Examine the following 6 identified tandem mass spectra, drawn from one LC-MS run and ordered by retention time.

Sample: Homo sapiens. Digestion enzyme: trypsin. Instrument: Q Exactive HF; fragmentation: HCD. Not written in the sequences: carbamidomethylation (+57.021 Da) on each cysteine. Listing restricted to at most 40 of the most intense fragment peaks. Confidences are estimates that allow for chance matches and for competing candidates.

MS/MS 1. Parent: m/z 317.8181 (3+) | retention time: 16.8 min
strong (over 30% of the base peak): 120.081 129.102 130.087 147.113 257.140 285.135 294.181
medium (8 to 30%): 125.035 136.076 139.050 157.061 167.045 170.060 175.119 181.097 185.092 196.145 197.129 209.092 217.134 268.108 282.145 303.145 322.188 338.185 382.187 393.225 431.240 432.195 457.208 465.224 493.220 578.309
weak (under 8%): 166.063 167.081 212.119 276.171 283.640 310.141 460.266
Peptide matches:
1. M[Oxidation]EPFHFK - near certain
Order not fixed by the main ion series: M1-E2
Fragment annotation:
immonium F: 120.081
y1-H2O: 129.102
y1-NH3: 130.087
y1: 147.113
y2-H2O: 276.171
y2: 294.181
b3-CH4SO: 310.141
y5^2: 338.185
internal PFH: 382.187
y3: 431.240
b4-CH4SO: 457.208
y4: 578.309

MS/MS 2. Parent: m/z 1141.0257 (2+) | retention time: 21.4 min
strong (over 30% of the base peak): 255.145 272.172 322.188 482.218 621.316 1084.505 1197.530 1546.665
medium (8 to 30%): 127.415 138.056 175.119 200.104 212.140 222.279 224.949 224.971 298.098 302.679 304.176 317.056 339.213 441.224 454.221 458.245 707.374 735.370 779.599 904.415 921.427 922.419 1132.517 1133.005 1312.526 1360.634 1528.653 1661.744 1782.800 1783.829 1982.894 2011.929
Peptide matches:
1. AIHCPRPHDFENGEYWPR - near certain
Order not fixed by the main ion series: A1-H3, P5-R6, P7-D9, F10-E11, N12-E14
Fragment annotation:
y1: 175.119
y2-NH3: 255.145
y2: 272.172
internal HC: 298.098
b3-H2O: 304.176
b3: 322.188
y3-NH3: 441.224
a4: 454.221
y3: 458.245
b4: 482.218
y4: 621.316
a6: 707.374
b6: 735.370
y7: 921.427
b9: 1084.505
prec-NH3^2: 1132.517
y9: 1197.530
b11: 1360.634
y12-H2O: 1528.653
y12: 1546.665
y14-NH3: 1782.800

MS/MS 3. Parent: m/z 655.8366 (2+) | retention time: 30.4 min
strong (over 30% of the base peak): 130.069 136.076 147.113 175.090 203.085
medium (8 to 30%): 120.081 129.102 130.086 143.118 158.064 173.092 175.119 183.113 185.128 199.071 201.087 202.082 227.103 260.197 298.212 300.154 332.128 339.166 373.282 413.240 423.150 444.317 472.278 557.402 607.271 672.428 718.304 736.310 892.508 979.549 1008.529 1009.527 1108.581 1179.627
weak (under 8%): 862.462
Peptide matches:
1. MAESGYDIALLK - near certain
Order not fixed by the main ion series: G5-Y6
Fragment annotation:
y1-H2O: 129.102
y1-NH3: 130.086
immonium Y: 136.076
y1: 147.113
internal AE-CO: 173.092
a2: 175.090
internal IA: 185.128
internal AE: 201.087
b2: 203.085
y2: 260.197
internal IAL: 298.212
internal DIA: 300.154
b3: 332.128
y3: 373.282
internal DIAL: 413.240
internal SGYD: 423.150
y4: 444.317
y5: 557.402
y6: 672.428
y8: 892.508
y9: 979.549
y10: 1108.581
y11: 1179.627

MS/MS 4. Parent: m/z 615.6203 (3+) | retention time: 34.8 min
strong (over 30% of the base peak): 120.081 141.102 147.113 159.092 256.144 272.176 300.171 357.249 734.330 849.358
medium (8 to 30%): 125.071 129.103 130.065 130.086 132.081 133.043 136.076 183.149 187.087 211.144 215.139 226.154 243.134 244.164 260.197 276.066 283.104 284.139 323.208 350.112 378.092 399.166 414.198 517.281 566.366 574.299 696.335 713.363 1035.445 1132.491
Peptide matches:
1. LWLEGNPWDCGCPLK - near certain
Order not fixed by the main ion series: L1-W2, L3-N6
Fragment annotation:
y1-H2O: 129.103
y1-NH3: 130.086
immonium C(cam): 133.043
y1: 147.113
immonium W: 159.092
internal PL-CO: 183.149
internal PL: 211.144
internal LE-CO: 215.139
internal LE: 243.134
internal PW-CO: 256.144
y2: 260.197
a2: 272.176
internal DC: 276.066
internal PW: 284.139
b2: 300.171
y3: 357.249
internal CGC: 378.092
internal PWD: 399.166
internal LEGN: 414.198
y4: 517.281
y5: 574.299
b6-NH3: 696.335
b6: 713.363
y6: 734.330
y7: 849.358
y8: 1035.445
y9: 1132.491

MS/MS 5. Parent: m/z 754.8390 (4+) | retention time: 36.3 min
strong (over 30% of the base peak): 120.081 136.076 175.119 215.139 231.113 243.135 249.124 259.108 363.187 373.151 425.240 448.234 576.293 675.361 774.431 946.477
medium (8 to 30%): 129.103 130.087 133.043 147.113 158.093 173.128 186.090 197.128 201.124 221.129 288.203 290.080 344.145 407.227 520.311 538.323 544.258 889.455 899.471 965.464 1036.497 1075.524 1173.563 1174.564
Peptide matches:
1. ELISLVEDVSSNYDGCCEGDVVQCIR - very likely
Order not fixed by the main ion series: E1-L2, I3-D8, V9-C17
Fragment annotation:
immonium C(cam): 133.043
immonium Y: 136.076
y1-NH3: 158.093
internal IS-CO: 173.128
y1: 175.119
internal IS: 201.124
a2: 215.139
b2: 243.135
y2: 288.203
internal CE: 290.080
internal VED: 344.145
b4-H2O: 425.240
y3: 448.234
b5-H2O: 538.323
y4: 576.293
y5: 675.361
y6: 774.431
y7: 889.455
b8: 899.471
y8: 946.477
y9: 1075.524
Another precursor seems to contribute: EFNAETFTFHADICTLSEK [z=3] - y1 147.113, y3 363.187, y8 965.464, y9 1036.497, y10 1173.563

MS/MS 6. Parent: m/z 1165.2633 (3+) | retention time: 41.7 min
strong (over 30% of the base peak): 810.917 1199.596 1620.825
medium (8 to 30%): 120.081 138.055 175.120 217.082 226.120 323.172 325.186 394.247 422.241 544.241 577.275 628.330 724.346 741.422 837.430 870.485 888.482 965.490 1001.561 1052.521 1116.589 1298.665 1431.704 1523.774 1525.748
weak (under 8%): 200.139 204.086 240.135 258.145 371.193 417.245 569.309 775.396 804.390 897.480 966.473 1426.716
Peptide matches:
1. LGSLQELFLDSNNISELPPQVFSQLFCLER - near certain
Order not fixed by the main ion series: L1-S3, L4-E6, S11-N13, I14-L17, L28-E29
Fragment annotation:
immonium F: 120.081
y1: 175.120
internal SE: 217.082
internal PQ: 226.120
b3-H2O: 240.135
b3: 258.145
internal PPQ: 323.172
internal PQV: 325.186
internal LQE: 371.193
y3: 417.245
internal PPQV: 422.241
internal PPQVF: 569.309
y4: 577.275
b6: 628.330
y5: 724.346
b7: 741.422
y13^2: 810.917
y6: 837.430
b8-H2O: 870.485
b8: 888.482
y7: 965.490
y16-H2O^2: 966.473
b9: 1001.561
y8: 1052.521
b10: 1116.589
y9: 1199.596
y10: 1298.665
y11: 1426.716
b13: 1431.704
y12: 1523.774
y13: 1620.825